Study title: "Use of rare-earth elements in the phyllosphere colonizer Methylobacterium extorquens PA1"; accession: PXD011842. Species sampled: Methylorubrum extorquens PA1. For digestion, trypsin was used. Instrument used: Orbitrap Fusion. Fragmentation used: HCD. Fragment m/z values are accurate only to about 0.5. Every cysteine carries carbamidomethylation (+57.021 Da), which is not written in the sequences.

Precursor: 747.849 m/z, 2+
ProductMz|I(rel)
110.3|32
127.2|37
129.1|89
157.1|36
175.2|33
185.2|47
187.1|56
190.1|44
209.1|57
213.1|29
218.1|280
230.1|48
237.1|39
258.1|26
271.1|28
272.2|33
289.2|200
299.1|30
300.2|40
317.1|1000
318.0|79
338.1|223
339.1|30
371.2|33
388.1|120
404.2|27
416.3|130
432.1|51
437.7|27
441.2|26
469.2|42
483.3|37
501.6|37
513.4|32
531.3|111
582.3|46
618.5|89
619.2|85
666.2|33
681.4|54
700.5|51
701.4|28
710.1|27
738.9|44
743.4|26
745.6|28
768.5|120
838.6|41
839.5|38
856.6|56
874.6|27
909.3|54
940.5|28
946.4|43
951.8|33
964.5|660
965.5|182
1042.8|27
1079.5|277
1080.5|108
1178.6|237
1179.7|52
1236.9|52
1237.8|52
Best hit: CGVVDPVSVEDYR, firm, 99%
Modified residues: only the fixed ones | Molecular formula: C63H99N17O23S | Share of listed intensity explained: 69% | Observed mass: 1493.683 Da
Fragment ions:
157.1	y1-H2O
175.2	y1
190.1	a2
218.1	b2
289.2	a3
299.1	b3-H2O
317.1	b3
338.1	y2
388.1	a4
416.3	b4
531.3	b5
582.3	y4
681.4	y5
738.9	parent-H2O²⁺
768.5	y6
964.5	y8
965.5	y8 13C
1079.5	y9
1080.5	y9 13C
1178.6	y10
1179.7	y10 13C